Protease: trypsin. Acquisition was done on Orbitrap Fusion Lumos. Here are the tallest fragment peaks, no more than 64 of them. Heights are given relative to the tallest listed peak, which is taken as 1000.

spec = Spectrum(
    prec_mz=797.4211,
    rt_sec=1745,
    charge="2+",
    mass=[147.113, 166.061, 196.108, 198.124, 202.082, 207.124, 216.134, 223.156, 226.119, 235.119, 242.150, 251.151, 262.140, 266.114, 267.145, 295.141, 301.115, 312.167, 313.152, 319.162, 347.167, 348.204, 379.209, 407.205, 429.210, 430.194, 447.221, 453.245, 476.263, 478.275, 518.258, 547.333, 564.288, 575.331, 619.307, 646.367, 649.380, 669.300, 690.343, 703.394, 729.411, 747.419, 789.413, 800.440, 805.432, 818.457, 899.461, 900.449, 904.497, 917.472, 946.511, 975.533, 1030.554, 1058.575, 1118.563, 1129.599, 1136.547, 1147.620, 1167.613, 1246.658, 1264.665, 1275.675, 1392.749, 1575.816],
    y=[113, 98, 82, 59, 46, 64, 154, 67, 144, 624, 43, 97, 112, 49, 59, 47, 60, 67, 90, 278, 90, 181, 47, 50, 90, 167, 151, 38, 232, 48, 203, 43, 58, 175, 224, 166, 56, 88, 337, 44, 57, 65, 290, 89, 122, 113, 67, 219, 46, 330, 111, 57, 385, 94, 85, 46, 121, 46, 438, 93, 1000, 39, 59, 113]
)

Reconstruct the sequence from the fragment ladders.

For precursor m/z 797.4211 and charge 2+: neutral mass 1592.828 Da.

The y-ion series, read from the C-terminus, with a start of 19.018 (water plus a proton):
y1 147.113: +128.095 = K
y2 262.140: +115.027 = D
y3 319.162: +57.022 = G
y4 447.221: +128.059 = Q
y5 518.258: +71.037 = A
y6 619.307: +101.049 = T
y7 690.343: +71.036 = A
y8 789.413: +99.070 = V
y9 917.472: +128.059 = Q
y10 1030.554: +113.082 = L/I
y11 1167.613: +137.059 = H
y12 1264.665: +97.052 = P
y13 1392.749: +128.084 = K
From the final y ion to the whole peptide (MH+): 201.09 = a gap consistent with N + S

From the N-terminus, the b series, with one proton (1.007) as its origin:
b2 202.082: +201.075 = a gap consistent with N + S
b(n) 564.288: +362.206 = an unassigned stretch
b(n) 805.432: +241.144 = a gap consistent with L/I + Q
b(n) 904.497: +99.065 = V
b(n) 975.533: +71.036 = A
b(n) 1147.620: +172.087 = a gap consistent with A + T
b(n) 1275.675: +128.055 = Q
Gap from the last b ion to MH+ - H2O: 300.15 = an unassigned stretch

From these steps alone: [201.075 Da]KPHLQVATAQGDK. Mass does not tell L from I, so L stands for either.

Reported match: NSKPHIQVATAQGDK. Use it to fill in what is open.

The gap of 201.075 is NS, calculated 201.075.
Calculated mass 1592.827 Da; observed 1592.828 Da.

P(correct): 99%
Peak labels: 147.113: y1, 262.140: y2, 319.162: y3, 447.221: y4, 518.258: y5, 619.307: y6, 690.343: y7, 789.413: y8, 917.472: y9, 1030.554: y10, 1167.613: y11, 1264.665: y12, 1392.749: y13, 202.082: b2, 564.288: b5, 805.432: b7, 904.497: b8, 975.533: b9, 1147.620: b11, 1275.675: b12, 429.210: y4-H2O, 430.194: y4-NH3, 899.461: y9-H2O, 900.449: y9-NH3, 1246.658: y12-H2O, 312.167: b3-H2O, 313.152: b3-NH3, 1058.575: b10-H2O, 198.124: int(SK-H2O), 207.124: int(PH-CO), 216.134: int(SK), 223.156: int(HI-CO), 235.119: int(PH), 242.150: int(IQ), 251.151: int(HI), 301.115: int(QGD), 348.204: int(PHI), 379.209: int(HIQ), 476.263: int(PHIQ), 478.275: int(HIQV), 575.331: int(PHIQV), 646.367: int(PHIQVA)